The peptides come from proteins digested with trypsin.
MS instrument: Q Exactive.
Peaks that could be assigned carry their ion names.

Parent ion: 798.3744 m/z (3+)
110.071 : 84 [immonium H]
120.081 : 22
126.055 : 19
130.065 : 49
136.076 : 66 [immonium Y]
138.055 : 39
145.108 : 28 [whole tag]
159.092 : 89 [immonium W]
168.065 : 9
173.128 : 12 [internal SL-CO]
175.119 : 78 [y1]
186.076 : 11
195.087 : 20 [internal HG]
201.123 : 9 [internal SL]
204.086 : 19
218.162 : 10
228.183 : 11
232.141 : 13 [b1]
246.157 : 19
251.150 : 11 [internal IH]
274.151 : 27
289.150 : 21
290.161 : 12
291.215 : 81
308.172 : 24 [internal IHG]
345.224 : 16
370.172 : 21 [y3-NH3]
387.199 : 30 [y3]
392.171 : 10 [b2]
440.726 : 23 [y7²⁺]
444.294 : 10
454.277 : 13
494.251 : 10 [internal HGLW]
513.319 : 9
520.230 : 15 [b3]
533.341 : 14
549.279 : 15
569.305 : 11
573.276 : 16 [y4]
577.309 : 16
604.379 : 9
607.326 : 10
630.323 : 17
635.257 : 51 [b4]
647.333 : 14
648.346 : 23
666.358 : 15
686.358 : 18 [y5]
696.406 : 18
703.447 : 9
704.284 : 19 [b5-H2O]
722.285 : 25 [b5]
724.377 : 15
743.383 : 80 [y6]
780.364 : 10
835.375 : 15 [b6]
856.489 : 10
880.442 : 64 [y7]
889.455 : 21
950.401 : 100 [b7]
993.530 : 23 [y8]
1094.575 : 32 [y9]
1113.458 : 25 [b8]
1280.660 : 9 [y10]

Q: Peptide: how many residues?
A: 18 residues in total.

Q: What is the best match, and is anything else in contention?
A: (+144.10)-SC(+57.02)QDSLDYWTIHGLWPDR
P(correct): 99%
Other possibilities: none in contention

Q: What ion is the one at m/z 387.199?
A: The ion y3 gives the peak at m/z 387.199; it corresponds to the last 3 residues (PDR), charge 1+.

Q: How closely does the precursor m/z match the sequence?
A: A theoretical m/z of 798.3749 puts the error at -0.6 ppm.